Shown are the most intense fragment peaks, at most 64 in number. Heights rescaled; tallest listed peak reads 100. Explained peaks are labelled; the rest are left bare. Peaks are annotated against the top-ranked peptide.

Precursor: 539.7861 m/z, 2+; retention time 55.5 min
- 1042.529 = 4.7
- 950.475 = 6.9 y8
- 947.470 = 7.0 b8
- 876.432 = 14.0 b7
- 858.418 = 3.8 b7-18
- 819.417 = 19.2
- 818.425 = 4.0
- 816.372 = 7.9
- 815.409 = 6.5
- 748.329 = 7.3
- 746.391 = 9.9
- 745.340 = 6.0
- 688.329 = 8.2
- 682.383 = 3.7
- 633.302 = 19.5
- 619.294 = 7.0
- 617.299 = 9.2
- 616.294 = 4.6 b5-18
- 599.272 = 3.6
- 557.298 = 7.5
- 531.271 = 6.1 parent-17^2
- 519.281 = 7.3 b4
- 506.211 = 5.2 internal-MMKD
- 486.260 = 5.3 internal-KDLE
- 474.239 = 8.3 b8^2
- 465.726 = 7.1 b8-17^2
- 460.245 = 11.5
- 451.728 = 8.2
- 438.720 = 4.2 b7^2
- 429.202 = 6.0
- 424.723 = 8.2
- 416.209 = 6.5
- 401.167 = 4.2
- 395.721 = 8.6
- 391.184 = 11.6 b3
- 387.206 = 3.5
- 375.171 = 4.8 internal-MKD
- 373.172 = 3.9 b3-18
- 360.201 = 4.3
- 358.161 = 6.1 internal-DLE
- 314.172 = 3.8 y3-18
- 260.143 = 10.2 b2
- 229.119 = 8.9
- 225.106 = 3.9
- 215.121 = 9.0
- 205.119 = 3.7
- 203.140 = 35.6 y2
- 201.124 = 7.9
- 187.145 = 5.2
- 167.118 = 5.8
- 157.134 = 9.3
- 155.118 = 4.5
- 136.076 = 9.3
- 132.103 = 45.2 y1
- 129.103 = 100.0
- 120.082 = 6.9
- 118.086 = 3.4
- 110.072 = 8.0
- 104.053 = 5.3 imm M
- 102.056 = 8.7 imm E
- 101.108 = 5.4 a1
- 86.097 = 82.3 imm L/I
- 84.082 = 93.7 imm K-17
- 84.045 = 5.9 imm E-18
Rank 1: KMMKDLEAL (prob. 99%)
Modifications: none; Molecular formula: C46H83N11O14S2; Share of listed intensity explained: 52%; Backbone bonds with an ion: 6 of 8; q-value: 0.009; Observed mass: 1077.558 Da; Stretches of unproven order: D5-E7

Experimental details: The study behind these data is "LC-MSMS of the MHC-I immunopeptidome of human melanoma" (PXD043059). Sample source (organism): Homo sapiens. Conditions of this sample: extract: MHC class I immunoprecipitated peptides. The experiment did not involve protease digestion of the sample. The instrument was orbitrap.